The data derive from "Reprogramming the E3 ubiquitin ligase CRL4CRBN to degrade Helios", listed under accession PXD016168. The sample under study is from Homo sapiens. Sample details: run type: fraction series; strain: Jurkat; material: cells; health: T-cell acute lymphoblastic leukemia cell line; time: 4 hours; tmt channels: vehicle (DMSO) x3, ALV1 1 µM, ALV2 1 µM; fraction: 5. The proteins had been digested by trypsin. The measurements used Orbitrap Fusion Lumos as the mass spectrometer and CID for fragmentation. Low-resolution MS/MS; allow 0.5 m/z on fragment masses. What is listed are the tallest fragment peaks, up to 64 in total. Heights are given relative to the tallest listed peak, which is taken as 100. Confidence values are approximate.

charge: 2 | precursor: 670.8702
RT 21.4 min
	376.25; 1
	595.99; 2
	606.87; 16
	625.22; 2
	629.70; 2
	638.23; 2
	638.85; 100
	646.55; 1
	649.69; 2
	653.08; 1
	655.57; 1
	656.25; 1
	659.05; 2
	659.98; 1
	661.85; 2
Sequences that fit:
1. (tmt)-AM(ox)EM(ox)QIK(tmt), probability 0.60
2. something unlisted, probability 0.40
Fragment assignments:
mz,ion
661.85,prec-H2O^2+